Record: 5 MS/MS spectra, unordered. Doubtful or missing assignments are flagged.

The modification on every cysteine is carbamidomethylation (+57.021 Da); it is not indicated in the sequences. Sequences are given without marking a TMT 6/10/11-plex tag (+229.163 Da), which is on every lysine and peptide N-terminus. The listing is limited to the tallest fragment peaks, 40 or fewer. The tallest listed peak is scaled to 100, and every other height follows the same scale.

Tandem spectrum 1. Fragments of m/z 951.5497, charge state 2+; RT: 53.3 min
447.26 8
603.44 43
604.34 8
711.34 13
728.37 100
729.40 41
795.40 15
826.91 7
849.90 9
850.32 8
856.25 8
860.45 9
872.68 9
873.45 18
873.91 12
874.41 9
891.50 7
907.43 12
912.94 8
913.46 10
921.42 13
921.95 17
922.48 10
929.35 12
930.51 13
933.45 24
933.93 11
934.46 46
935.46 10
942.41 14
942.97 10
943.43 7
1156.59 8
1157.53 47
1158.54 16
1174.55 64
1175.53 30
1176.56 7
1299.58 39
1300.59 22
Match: RQVDQLTNDKAR
Est. probability: 0.90
Alternative assignments: none found
Marked peaks: 728.37 b4+; 1174.55 y8+; 603.44 y3+; 729.40 b4+ isotope; 1299.58 b9+; 1175.53 y8+ isotope; 933.45 y6+; 1300.59 b9+ isotope; 942.41 prec-H2O++; 711.34 b4-NH3+; 1156.59 y8-H2O+ or a8+; 604.34 y3+ isotope; 856.25 b5+

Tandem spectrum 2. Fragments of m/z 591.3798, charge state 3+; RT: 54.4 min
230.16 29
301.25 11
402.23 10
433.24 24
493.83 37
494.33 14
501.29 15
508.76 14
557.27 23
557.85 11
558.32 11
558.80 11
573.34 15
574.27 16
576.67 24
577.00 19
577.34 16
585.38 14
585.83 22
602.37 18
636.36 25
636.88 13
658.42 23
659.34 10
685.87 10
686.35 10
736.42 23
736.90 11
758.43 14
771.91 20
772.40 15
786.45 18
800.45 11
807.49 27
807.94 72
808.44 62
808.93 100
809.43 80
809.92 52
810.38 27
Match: ATVTPSPVKGK
Est. probability: 0.99
Alternative assignments: none found
Marked peaks: 493.83 y5++; 636.36 y8++; 433.24 y2+; 736.42 y10++; 602.37 b4+; 786.45 b6+; 501.29 b3+; 301.25 b1+; 402.23 b2+; 685.87 y9++

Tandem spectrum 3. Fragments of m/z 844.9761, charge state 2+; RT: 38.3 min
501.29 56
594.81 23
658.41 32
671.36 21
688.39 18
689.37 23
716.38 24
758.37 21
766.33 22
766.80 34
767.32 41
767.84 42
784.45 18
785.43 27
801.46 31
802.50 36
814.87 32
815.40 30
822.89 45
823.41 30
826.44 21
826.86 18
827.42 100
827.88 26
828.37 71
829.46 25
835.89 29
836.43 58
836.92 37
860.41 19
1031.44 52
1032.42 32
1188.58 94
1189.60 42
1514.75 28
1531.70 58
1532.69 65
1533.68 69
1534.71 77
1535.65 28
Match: AKGNGSSQPGTAR
Est. probability: 0.90
Alternative assignments: none found
Marked peaks: 1188.58 b8+; 501.29 y5+; 1031.44 y11+; 1189.60 b8+ isotope; 836.92 prec-NH3++; 1032.42 y11+ isotope; 658.41 b2+; 801.46 a4+; 835.89 prec-H2O++; 1514.75 b12+; 785.43 y8-H2O+; 829.46 b4+; 716.38 y7+; 594.81 b8++; 758.37 b12++; 860.41 y9+

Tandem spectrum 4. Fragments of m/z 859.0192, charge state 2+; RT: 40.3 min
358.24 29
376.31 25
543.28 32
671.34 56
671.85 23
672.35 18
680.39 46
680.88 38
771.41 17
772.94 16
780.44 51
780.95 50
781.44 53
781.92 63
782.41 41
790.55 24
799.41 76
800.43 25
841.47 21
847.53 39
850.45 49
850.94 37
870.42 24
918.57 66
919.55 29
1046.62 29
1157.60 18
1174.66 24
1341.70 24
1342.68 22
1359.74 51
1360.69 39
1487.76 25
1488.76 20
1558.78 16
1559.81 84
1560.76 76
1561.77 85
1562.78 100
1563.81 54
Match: QGQQQAGGKK
Est. probability: 0.99
Alternative assignments: none found
Marked peaks: 799.41 b5+; 918.57 y5+; 671.34 b4+; 1359.74 y9+; 850.45 prec-H2O++; 680.39 y9++; 847.53 y4+; 1360.69 y9+ isotope; 850.94 prec-NH3++; 543.28 b3+; 919.55 y5+ isotope; 1046.62 y6+; 358.24 b1+; 800.43 b5+ isotope; 376.31 y1+; 790.55 y3+; 870.42 b6+; 1341.70 b9+; 1174.66 y7+; 1342.68 b9+ isotope; 1157.60 y7-NH3+; 771.41 a5+

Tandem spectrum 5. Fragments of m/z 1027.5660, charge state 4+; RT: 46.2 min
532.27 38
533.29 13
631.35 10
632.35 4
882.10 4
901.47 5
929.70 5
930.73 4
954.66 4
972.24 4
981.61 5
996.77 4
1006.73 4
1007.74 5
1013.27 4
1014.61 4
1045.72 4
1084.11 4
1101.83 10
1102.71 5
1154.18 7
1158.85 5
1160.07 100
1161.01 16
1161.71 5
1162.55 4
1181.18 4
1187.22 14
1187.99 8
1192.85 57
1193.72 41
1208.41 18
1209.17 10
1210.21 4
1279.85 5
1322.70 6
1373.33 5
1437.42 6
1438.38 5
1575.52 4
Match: LISQIVSSITASLRFDGALNVDLTEFQTNLVPYPR
Est. probability: 0.60
Alternative assignments: none found
Marked peaks: 532.27 y4+; 1208.41 b21++; 533.29 y4+ isotope; 631.35 y5+; 1101.83 b19++; 1437.42 b25++; 1158.85 b20++; 632.35 y5+ isotope

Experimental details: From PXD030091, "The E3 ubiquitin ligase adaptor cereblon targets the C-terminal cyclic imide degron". Organisms in this study: Homo sapiens and Bos taurus. The study maps C-terminal cyclic imide post-translational modifications in proteins and tests whether the E3 ligase adaptor cereblon recognises them as degrons. Proteomes of tissues (red blood cells, bovine lens) and human cell lines were profiled by TMT-labelled quantitative proteomics to see how cereblon regulates these modifications globally. Experimental condition: strain: HEK293T; material: cells. Cleavage enzyme: trypsin. Spectra from Orbitrap Fusion Lumos, fragmentation method CID. MS2 resolution: low (0.5 m/z tolerance).